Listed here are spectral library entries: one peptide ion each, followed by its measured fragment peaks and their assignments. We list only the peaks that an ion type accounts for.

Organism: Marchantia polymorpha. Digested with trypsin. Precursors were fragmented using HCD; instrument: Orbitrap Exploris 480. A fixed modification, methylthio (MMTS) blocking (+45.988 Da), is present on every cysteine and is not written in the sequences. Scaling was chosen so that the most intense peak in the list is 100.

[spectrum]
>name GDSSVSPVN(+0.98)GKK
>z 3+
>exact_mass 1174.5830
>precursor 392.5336
m/z, intensity [%], ion
129.102, 49, y1-H2O+
130.086, 11, y1-NH3+
145.061, 28, a2+
147.076, 10, int SS-CO
147.113, 16, y1+
157.061, 5, int SS-H2O
157.097, 12, int SP-CO
159.113, 39, int SV-CO
166.618, 5, y3++
169.133, 16, int PV-CO
173.055, 34, b2+
175.071, 19, int SS
185.092, 9, int SP
186.124, 10, int GK
187.107, 24, int SV
197.128, 4, int PV
224.131, 5, y4++
242.077, 8, b3-H2O+
256.129, 17, int SSV-H2O
274.140, 8, int SSV
275.208, 10, y2+
301.150, 9, int N(+0.98)GK
322.191, 25, y6++
329.110, 6, b4-H2O+
332.229, 27, y3+
365.708, 18, y7++
428.178, 5, b5-H2O+
429.246, 10, y4-H2O+
430.229, 6, y4-NH3+
447.255, 100, y4+
497.272, 8, int PVN(+0.98)GK
515.207, 14, b6-H2O+
546.323, 25, y5+
643.376, 38, y6+
712.397, 6, y7-H2O+
730.407, 36, y7+
829.481, 7, y8+
Confidence: almost certain, 99%

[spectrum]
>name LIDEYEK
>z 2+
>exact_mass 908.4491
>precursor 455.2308
m/z, intensity [%], ion
129.102, 23, y1-H2O+
130.086, 14, y1-NH3+
136.075, 55, imm. Y
147.113, 27, y1+
199.180, 100, a2+
201.123, 3, int ID-CO
217.082, 8, int DE-CO
227.175, 10, b2+
229.118, 6, int ID
245.076, 34, int DE
258.144, 24, y2-H2O+
265.118, 8, int EY-CO
275.102, 2, int EY-H2O
276.155, 31, y2+
293.113, 18, int EY
358.160, 12, int IDE
390.129, 2, int DEY-H2O
408.139, 18, int DEY
439.218, 31, y3+
521.226, 4, int IDEY
537.182, 6, int DEYE
550.250, 9, y4-H2O+
568.260, 17, y4+
665.274, 4, y5-H2O+
666.261, 3, y5-NH3+
683.287, 96, y5+
796.371, 38, y6+
Confidence: highly likely, 95%

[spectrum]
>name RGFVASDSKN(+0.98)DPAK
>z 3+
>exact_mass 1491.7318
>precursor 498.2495
m/z, intensity [%], ion
129.102, 96, y1-H2O+
130.086, 35, y1-NH3+
141.102, 13, int PA-CO
147.112, 43, y1+
169.097, 14, int PA
175.071, 7, int SD-CO
203.066, 5, int SD
216.133, 16, int SK
218.150, 22, y2+
315.202, 100, y3+
331.161, 5, int DSK
361.198, 12, b3+
380.695, 8, y7++
432.273, 9, a4+
446.188, 9, int DSKN(+0.98)
460.266, 36, b4+
503.308, 9, a5+
531.303, 16, b5+
532.260, 10, b10++
545.254, 23, y5+
580.770, 12, b11-H2O++
589.775, 30, b11++
590.337, 6, a6+
600.325, 6, b6-H2O+
618.337, 9, b6+
716.341, 9, b7-NH3+
733.360, 71, b7+
760.382, 9, y7+
820.393, 26, b8+
948.490, 17, b9+
Confidence: almost certain, 98%

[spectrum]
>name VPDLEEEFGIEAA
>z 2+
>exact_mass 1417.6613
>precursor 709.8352
m/z, intensity [%], ion
120.081, 53, imm. F
143.118, 21, int GI-CO
161.092, 77, y2+
169.133, 5, a2+
171.112, 13, int GI
173.092, 13, int EA-CO
183.076, 16, int EA-H2O
197.128, 4, b2+
201.086, 11, int EA
201.123, 6, int DL-CO
213.087, 14, int PD
229.118, 5, int DL
241.082, 4, int EE-H2O
243.134, 19, int LE
259.093, 5, int EE
272.124, 22, y3-H2O+
290.135, 7, y3+
300.155, 7, int GIE
312.154, 8, b3+
326.170, 20, int PDL
388.136, 5, int EEE
397.244, 6, a4+
425.240, 12, b4+
447.225, 6, int EFGI
455.213, 33, int PDLE
554.282, 19, b5+
584.256, 19, int PDLEE
683.323, 17, b6+
713.297, 27, int PDLEEE
784.370, 7, a7+
794.357, 11, b7-H2O+
812.365, 53, b7+
959.435, 15, b8+
988.460, 14, a9+
998.448, 16, b9-H2O+
1016.455, 100, b9+
1101.547, 7, a10+
1111.528, 5, b10-H2O+
1129.540, 21, b10+
1258.577, 5, b11+
Confidence: almost certain, 99%